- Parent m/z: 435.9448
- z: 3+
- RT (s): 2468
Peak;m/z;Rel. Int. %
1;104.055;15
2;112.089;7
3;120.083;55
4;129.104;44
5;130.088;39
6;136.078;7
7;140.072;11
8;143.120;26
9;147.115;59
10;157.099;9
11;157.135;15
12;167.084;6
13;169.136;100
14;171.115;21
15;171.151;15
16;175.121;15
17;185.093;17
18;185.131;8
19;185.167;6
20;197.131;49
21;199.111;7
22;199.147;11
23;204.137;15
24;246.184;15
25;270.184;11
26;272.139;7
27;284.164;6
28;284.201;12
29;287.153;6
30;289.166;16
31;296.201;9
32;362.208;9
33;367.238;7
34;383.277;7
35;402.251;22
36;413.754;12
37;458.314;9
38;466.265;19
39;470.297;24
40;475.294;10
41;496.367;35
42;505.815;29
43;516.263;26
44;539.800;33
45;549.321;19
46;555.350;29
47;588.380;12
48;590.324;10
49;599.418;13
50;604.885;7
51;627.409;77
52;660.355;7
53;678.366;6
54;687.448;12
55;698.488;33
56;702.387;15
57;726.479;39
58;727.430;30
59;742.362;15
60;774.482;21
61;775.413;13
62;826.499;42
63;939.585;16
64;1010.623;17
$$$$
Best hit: PVVAIVGRPNVGK
Assignment confidence: 99%
Other candidates: none found
Modifications: none
Calculated monoisotopic mass: 1304.7929 Da
Share of listed intensity explained: 42%
Cleavages seen: 8 of 12
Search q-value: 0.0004
Precursor neutral mass: 1304.813 Da
Cleavage: one end was not made by the enzyme
Peak assignments: a(2) = 169.136, y(1) = 147.115, b(2) = 197.131, y(1)-H2O = 129.104, y(8) = 826.499, y(1)-NH3 = 130.088, y(7) = 727.430, y(11)++ = 555.350, y(10)++ = 505.815, y(9)++ = 470.297, y(10) = 1010.623, y(9) = 939.585, y(2) = 204.137, y(8)++ = 413.754, internal VAI = 284.201, internal VVA = 270.184, b(3) = 296.201, y(12)++ = 604.885, b(4) = 367.238, imm(R-NH3) = 112.089

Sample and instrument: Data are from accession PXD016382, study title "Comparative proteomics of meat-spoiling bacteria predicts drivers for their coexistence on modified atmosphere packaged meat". Experimental condition: material: bacterial cells; medium: meat simulation medium; time: exponential growth phase. Proteolysis was carried out with trypsin. Fragmentation by HCD; spectra measured on Q Exactive HF-X.